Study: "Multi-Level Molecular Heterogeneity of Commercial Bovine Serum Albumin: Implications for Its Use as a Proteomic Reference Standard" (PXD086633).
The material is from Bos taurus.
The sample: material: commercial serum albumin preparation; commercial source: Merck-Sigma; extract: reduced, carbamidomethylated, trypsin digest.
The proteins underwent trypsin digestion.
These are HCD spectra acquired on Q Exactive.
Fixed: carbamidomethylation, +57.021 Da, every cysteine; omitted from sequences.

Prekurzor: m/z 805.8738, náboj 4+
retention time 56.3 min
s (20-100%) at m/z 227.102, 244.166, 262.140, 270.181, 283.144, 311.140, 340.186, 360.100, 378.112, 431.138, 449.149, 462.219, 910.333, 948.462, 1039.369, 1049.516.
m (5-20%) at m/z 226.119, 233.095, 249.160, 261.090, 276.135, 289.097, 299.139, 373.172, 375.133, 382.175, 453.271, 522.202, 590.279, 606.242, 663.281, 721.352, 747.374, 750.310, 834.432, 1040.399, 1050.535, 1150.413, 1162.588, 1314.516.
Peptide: FYAPELLYYANKYNGVFQECCQAEDK
Confidence: 90%
Lower-ranked matches: none
Formula: C146H206N34O45S2
Matched intensity: 41%
Cleavages seen: 11 of 25
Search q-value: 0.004
Observed mass: 3219.466 Da
Peptide ends: one end was not made by the enzyme
Interpreted peaks:
283.144 → a2
340.186 → int. PEL
311.140 → b2
1039.369 → y8
910.333 → y7
462.219 → y4
262.140 → y2
1150.413 → y9-NH3
750.310 → y6
721.352 → b6
1314.516 → y10
382.175 → b3
453.271 → int. PELL
373.172 → y3-H2O
590.279 → y5
834.432 → b7